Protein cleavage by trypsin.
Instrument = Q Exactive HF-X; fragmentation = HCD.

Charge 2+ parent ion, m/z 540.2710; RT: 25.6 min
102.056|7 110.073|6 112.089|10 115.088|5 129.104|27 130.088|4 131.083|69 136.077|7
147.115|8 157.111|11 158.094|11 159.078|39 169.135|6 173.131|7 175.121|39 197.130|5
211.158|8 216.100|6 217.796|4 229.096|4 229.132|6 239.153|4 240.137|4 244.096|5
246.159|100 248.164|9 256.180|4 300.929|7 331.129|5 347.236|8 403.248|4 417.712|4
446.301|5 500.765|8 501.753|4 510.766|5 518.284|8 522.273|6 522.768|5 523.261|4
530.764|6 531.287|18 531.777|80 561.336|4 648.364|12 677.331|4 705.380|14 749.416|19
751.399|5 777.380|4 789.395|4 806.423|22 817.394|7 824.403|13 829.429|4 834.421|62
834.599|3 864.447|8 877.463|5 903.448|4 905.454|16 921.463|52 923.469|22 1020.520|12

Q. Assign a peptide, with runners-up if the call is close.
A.
1. SAGDTSDVVTK [99%]

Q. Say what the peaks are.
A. 147.115 -> y(1)+; 248.164 -> y(2)+; 347.236 -> y(3)+; 446.301 -> y(4)+; 561.336 -> y(5)+; 648.364 -> y(6)+; 749.416 -> y(7)+; 864.447 -> y(8)+; 921.463 -> y(9)+; 159.078 -> b(2)+; 216.100 -> b(3)+; 331.129 -> b(4)+; 129.104 -> y(1)-H2O+; 130.088 -> y(1)-NH3+; 903.448 -> y(9)-H2O+; 131.083 -> a(2)+; 244.096 -> int(AGD)

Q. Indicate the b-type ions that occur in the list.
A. b2, b3 and b4.

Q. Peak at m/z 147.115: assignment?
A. The ion at m/z 147.115 is y(1)+, corresponding to the last residue (K), charge 1+.